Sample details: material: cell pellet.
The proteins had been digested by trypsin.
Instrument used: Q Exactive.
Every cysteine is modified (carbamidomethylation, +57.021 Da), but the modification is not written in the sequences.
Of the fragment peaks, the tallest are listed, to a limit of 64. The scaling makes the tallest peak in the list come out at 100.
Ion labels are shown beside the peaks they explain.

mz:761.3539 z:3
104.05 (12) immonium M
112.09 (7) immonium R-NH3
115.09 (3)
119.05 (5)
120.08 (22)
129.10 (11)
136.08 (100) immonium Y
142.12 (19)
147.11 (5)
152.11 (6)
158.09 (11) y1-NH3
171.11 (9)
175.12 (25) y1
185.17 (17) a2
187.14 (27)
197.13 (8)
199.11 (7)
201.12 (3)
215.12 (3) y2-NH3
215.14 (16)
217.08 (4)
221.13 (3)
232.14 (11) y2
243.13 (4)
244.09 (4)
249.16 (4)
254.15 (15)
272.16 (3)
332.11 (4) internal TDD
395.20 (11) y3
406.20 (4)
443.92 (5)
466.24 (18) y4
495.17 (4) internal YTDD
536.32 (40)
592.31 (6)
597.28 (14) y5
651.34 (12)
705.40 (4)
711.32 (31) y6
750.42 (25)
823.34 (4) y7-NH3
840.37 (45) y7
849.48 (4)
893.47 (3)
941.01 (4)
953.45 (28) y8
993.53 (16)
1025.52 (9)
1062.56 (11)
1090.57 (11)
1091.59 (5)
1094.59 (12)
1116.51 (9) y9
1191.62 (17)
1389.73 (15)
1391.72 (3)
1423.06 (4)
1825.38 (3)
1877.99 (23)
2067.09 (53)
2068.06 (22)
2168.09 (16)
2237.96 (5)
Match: VLGTGMYTDDLYLENMAYGR
Assignment confidence: fairly high
PTMs: none; Monoisotopic mass: 2281.0395 Da; Intensity explained: 41%; Backbone bonds with an ion: 9 of 19; Measured neutral mass: 2281.040 Da
Likely co-fragmented peptide: LTGMSFRVPTPTGSVVDLTFR, charge 3, m/z 761.07; its peaks: b2 215.14, b3 272.16, y4 536.32, y5 651.34, y7 849.48, y9 993.53, b10 1090.57, y10 1094.59, y13 1389.73